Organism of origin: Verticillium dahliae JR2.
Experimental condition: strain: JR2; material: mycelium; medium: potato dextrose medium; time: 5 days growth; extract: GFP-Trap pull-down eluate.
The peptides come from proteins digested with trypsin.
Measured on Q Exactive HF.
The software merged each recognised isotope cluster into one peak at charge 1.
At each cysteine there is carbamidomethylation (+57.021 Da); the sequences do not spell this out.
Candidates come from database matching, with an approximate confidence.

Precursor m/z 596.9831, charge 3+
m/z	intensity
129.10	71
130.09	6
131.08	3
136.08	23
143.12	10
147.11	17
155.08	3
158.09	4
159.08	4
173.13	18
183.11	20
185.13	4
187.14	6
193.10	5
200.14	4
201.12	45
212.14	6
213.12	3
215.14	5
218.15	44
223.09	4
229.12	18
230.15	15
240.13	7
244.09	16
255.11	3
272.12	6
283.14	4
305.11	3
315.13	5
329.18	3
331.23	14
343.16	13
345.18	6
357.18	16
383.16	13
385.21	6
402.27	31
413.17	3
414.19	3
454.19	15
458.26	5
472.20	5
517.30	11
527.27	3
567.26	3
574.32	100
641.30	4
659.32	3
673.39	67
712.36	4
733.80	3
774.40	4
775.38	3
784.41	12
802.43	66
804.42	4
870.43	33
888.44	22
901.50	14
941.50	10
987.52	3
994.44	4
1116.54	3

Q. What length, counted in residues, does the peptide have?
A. Its length is 19 residues.

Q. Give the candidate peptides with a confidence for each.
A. TKDIGGSAGTVEVGDAIAK (99%)

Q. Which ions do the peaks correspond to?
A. [(129.10, "y1-H2O+"), (130.09, "y1-NH3+"), (131.08, "int. SA-CO"), (147.11, "y1+"), (159.08, "int. SA"), (185.13, "int. AI"), (200.14, "y2-H2O+"), (201.12, "y2-NH3+"), (212.14, "b2-H2O+"), (213.12, "b2-NH3+"), (218.15, "y2+"), (229.12, "int. DI"), (230.15, "b2+"), (244.09, "int. GDA"), (272.12, "int. VGD"), (329.18, "int. AGTV"), (331.23, "y3+"), (343.16, "int. DIGG"), (345.18, "b3+"), (357.18, "b8-NH3++"), (385.21, "int. VEVG"), (402.27, "y4+"), (458.26, "b4+"), (517.30, "y5+"), (574.32, "y6+"), (673.39, "y7+"), (712.36, "b8-H2O+"), (802.43, "y8+"), (870.43, "b10-H2O+"), (888.44, "b10+"), (901.50, "y9+"), (987.52, "b11+"), (1116.54, "b12+")]

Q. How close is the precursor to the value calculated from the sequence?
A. The calculated m/z comes out at 596.9828, for an error of +0.5 ppm.

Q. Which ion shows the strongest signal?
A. The ion y6+ accounts for m/z 574.32: the last 6 residues (GDAIAK), charge 1+.